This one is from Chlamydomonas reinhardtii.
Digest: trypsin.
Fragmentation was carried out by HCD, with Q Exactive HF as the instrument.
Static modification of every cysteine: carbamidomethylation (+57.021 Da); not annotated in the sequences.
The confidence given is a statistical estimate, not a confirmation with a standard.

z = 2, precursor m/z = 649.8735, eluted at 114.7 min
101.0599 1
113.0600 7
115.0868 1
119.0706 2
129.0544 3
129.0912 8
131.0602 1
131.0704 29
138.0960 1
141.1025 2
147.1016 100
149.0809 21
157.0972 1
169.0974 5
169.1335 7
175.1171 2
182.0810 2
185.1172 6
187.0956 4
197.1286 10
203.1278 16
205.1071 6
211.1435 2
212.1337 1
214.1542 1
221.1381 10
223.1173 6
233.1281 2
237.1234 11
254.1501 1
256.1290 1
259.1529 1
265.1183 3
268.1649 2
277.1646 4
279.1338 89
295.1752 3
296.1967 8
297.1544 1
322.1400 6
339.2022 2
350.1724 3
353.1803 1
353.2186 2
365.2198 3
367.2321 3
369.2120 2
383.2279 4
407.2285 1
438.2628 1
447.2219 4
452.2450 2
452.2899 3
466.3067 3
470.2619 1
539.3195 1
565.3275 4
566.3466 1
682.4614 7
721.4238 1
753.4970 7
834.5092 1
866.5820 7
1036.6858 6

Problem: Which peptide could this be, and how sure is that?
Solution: VGLPVVSSIPAPY 98%

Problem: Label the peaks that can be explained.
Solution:
y1 182.0810
y2 279.1338
y3 350.1724
y4 447.2219
b2 157.0972
b4 367.2321
b5 466.3067
b8-H2O 721.4238
b9-H2O 834.5092
int. GLP 268.1649
int. PVV 296.1967
int. SIPA 369.2120
int. PVVS 383.2279
int. PVVSS 470.2619

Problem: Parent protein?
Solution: Uncharacterized protein (CHLRE_09g392867v5, A0A2K3DCH9), residues 312 to 324; the same sequence is also encoded elsewhere (other genes: 1).

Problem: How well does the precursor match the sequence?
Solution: The calculated m/z equals 649.8714; accordingly, the error equals +3.3 ppm.

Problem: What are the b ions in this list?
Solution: b2, b4 and b5.